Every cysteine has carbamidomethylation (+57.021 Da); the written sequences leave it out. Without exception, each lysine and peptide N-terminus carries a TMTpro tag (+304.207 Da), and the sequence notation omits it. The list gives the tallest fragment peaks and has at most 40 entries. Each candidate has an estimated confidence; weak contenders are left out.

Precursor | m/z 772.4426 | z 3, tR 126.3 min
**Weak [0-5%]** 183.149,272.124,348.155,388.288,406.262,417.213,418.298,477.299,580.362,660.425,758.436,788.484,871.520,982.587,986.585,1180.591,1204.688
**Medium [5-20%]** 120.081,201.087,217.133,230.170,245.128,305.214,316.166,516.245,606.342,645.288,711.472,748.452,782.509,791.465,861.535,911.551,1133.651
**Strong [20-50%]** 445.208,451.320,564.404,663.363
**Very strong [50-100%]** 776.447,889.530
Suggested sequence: TAEGLLPFAEAEAFLK
Reliability: 0.99
PTMs: only the fixed ones; Calculated monoisotopic mass: 2314.3070 Da; Matched intensity: 92%; Bond coverage: 15 of 15; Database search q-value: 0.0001; Protein match: MAP7 domain-containing protein 1 (Map7d1, A2AJI0); Residues: 818-833; Protein's organism: Mus musculus; Precursor neutral mass: 2314.306 Da; Stretches of unproven order: none
Matched peaks: 451.320 [y1 +K], 564.404 [y2 +L], 711.472 [y3 +F], 782.509 [y4 +A], 911.551 [y5 +E], 982.587 [y6 +A], 406.262 [b1 +T], 477.299 [b2 +A], 606.342 [b3 +E], 663.363 [b4 +G], 776.447 [b5 +L], 889.530 [b6 +L], 986.585 [b7 +P], 1133.651 [b8 +F], 1204.688 [b9 +A], 758.436 [b5-H2O], 871.520 [b6-H2O], 748.452 [a5], 861.535 [a6], 201.087 [internal AE], 217.133 [internal PF-CO], 245.128 [internal PF], 272.124 [internal AEA], 316.166 [internal PFA], 348.155 [internal FAE], 445.208 [internal PFAE], 516.245 [internal PFAEA], 645.288 [internal PFAEAE], 120.081 [immonium F], 305.214 [whole tag]

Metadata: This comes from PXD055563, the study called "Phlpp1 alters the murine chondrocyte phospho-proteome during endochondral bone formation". Sample origin: Mus musculus. Sample conditions: material: chondrocytes; extract: total protein (unenriched); fraction: 07. The peptides come from proteins digested with trypsin. Acquisition instrument: Orbitrap Fusion Lumos.